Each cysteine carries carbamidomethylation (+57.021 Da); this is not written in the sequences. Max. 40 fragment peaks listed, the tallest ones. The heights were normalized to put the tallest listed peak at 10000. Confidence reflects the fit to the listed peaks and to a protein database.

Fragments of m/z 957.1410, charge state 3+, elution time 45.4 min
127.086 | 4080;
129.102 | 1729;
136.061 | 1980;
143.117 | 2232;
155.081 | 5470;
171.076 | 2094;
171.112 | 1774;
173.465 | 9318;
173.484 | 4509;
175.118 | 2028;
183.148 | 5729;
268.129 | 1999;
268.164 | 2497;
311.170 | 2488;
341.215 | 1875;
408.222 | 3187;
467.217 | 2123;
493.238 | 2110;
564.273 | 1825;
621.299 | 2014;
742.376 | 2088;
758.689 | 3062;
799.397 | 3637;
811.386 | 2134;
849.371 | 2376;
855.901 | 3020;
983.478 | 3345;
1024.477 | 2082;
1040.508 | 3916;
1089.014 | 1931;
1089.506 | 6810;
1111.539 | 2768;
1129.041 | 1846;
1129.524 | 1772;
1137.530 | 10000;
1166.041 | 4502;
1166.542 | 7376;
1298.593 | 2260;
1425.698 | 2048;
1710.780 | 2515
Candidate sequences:
- GLTGPIGPP[Oxidation]GPAGAPGDKGESGPSGP[Oxidation]AGPTGAR (confidence 15%)
- GLTGPIGPP[Oxidation]GPAGAPGDKGESGPSGPAGP[Oxidation]TGAR (confidence 15%)
- anything else (confidence 70%)
Too few site-determining ions to place the modification firmly.
Precursor neutral mass: 2868.401 Da
Labelled peaks (top candidate):
143.117 a2
171.112 b2
175.118 y1
268.129 internal-GPP[Oxidation]
268.164 internal-GPI
311.170 b4-H2O
408.222 b5-H2O
493.238 internal-PP[Oxidation]GPAG
564.273 y13^2
742.376 y8
799.397 y9
855.901 y19^2
983.478 y11
1040.508 y12
1089.014 y25^2
1129.041 y26-NH3^2
1137.530 y26^2
1166.041 y27^2
1166.542 y27^2 13C
1710.780 y19

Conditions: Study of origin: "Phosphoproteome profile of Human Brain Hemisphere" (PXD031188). Sample species: Homo sapiens. Conditions of this sample: material: brain, cerebellar vermis; hemisphere: right; extract: TiO2 phosphopeptide enrichment. Digest: trypsin. Instrument used: Orbitrap Fusion. Fragmentation used: HCD.